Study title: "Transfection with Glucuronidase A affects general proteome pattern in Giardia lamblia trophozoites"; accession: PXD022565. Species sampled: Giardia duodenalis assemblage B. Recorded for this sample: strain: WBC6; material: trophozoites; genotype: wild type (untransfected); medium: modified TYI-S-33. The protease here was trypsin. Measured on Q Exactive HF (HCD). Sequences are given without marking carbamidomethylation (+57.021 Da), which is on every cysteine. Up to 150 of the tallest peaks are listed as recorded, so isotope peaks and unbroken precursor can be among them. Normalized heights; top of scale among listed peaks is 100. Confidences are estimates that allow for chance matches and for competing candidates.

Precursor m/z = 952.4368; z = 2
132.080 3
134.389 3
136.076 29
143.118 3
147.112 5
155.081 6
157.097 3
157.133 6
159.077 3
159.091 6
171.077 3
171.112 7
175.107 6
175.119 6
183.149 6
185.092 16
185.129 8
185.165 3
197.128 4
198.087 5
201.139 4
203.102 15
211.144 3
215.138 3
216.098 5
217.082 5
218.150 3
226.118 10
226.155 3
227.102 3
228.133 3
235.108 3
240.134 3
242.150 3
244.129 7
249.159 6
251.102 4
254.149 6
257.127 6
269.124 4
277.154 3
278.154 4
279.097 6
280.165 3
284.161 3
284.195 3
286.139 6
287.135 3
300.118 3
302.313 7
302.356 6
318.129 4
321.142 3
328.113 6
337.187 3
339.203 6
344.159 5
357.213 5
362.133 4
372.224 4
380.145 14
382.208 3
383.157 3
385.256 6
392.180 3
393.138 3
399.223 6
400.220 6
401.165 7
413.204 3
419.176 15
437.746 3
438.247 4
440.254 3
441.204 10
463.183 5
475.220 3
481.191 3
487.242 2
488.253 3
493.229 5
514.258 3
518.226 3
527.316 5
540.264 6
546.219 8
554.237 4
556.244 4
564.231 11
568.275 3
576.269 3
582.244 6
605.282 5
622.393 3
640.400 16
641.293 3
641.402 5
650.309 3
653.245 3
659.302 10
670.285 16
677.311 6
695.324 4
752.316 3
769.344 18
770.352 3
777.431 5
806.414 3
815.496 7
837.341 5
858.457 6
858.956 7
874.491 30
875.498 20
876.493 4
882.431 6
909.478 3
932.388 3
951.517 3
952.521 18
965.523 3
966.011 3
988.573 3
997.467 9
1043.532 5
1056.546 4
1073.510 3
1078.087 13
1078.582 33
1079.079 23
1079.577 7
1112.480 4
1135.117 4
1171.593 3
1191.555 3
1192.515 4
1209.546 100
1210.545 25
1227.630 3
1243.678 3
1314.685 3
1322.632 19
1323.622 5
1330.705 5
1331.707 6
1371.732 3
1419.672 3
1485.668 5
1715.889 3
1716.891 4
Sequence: TTTDYLPDDIVNDYMK, probability 99%
Monoisotopic mass: 1902.8557 Da | Error: +1.8 ppm | Share of listed intensity explained: 43% | Bond coverage: 12 of 15 | Observed mass: 1902.859 Da | Order not fixed by the main ion series: T3-D4, D13-Y14
Marked peaks:
147.112	y1+ +K
278.154	y2+ +M
556.244	y4+ +DY
670.285	y5+ +N
769.344	y6+ +V
882.431	y7+ +I
997.467	y8+ +D
1112.480	y9+ +D
1209.546	y10+ +P
605.282	y10++
1322.632	y11+ +L
1485.668	y12+ +Y
203.102	b2+ +TT
419.176	b4+ +TD
582.244	b5+ +Y
695.324	b6+ +L
752.316	y6-NH3+
1192.515	y10-NH3+
185.092	b2-H2O+
286.139	b3-H2O+
401.165	b4-H2O+
564.231	b5-H2O+
677.311	b6-H2O+
175.107	a2+
183.149	LP-CO internal
211.144	LP internal
217.082	TD internal
249.159	YL-CO internal
251.102	DY-CO internal
277.154	YL internal
279.097	DY internal
300.118	TTD-H2O internal
318.129	TTD internal
328.113	PDD internal
362.133	TDY-H2O internal
380.145	TDY internal
392.180	DYL internal
393.138	NDY internal
481.191	TTDY internal
493.229	TDYL internal
540.264	PDDIV internal
136.076	imm(Y)
770.352	y6+ M+1
1210.545	y10+ M+1